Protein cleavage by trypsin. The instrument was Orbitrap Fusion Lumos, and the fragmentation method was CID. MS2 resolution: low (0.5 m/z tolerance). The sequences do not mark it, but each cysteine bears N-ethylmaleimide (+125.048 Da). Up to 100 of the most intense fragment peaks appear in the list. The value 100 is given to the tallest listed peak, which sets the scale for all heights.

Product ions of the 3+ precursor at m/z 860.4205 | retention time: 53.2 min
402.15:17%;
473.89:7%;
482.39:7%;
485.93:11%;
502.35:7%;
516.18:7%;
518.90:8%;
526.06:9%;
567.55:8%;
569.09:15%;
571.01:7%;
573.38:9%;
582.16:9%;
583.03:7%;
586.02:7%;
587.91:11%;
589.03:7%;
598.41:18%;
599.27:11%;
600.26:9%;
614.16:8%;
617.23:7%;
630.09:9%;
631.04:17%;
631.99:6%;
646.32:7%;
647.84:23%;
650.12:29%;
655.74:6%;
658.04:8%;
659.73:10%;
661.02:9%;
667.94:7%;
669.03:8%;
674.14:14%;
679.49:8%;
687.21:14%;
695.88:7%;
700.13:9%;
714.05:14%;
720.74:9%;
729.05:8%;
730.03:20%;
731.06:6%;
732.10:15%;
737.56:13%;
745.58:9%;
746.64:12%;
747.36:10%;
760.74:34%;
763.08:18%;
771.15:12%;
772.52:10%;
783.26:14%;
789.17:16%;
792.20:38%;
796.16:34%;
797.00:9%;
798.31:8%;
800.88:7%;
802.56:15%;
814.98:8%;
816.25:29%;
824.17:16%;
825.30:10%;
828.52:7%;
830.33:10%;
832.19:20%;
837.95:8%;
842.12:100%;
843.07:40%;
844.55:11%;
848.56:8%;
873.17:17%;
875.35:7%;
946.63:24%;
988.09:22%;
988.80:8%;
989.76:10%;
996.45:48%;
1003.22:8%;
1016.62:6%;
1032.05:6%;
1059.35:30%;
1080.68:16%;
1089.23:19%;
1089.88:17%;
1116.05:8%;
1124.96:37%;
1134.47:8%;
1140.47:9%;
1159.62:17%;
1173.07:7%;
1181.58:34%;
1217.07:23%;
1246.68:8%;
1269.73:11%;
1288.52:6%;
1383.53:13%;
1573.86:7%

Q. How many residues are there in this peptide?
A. It contains 24 residues.

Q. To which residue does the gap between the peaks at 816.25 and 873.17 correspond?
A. Peak-to-peak difference 56.92; matches glycine (G), residue mass 57.02.

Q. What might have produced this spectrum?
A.
1. LWLRPNTDGSENHADGEIGDAIAK | near certain, 99%

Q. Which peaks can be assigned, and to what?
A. {"y4": 402.15, "b4": 569.09, "y13++": 655.74, "y7": 687.21, "b13++ or y22+++": 760.74, "y16++": 792.20, "b14++": 796.16, "y8-H2O": 798.31, "y8": 816.25, "y9": 873.17, "b17++": 946.63, "b8": 996.45, "b18++": 1003.22, "b19++": 1032.05, "y11": 1059.35, "b20++": 1089.23, "b21++": 1124.96, "b10 or y22++": 1140.47, "b22++": 1181.58, "b23++": 1217.07, "b12": 1383.53}

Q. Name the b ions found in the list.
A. b4, b8, b12, b14, b17, b18, b19, b20, b21, b22 and b23.